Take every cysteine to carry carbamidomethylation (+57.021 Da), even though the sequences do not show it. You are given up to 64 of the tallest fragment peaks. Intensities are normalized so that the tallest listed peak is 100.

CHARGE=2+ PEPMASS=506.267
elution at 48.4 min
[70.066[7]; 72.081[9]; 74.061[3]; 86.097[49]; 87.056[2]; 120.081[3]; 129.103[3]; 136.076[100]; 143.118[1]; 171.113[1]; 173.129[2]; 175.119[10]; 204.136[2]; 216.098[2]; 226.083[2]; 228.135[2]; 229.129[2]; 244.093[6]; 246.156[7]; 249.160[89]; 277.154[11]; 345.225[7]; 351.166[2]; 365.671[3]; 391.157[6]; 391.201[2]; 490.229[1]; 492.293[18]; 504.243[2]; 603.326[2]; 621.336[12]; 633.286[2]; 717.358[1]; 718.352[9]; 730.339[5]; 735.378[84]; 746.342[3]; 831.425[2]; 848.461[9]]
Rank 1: YINEFVAR 0.99
Modified residues: none; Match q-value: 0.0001; Precursor neutral mass: 1010.519 Da; Order not fixed by the main ion series: none
Peak identities:
  175.119 y1
  246.156 y2
  345.225 y3
  492.293 y4
  621.336 y5
  735.378 y6
  848.461 y7
  277.154 b2
  391.201 b3
  229.129 y2-NH3
  603.326 y5-H2O
  718.352 y6-NH3
  249.160 a2
  143.118 int VA-CO
  171.113 int VA
  216.098 int NE-CO
  226.083 int NE-H2O
  228.135 int IN
  244.093 int NE
  490.229 int NEFV
  504.243 int INEF
  72.081 imm V
  86.097 imm L/I
  87.056 imm N
  120.081 imm F
  136.076 imm Y

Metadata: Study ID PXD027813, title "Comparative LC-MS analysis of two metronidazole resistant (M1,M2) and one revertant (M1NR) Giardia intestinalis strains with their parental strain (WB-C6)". The sample was sourced from Giardia lamblia ATCC 50803. Recorded for this sample: material: trophozoite cells; medium: TYI-S-33; strain: WB-C6; genotype: parental, metronidazole sensitive. The peptides result from digestion with trypsin. Acquisition details: instrument Q Exactive Plus, fragmentation HCD.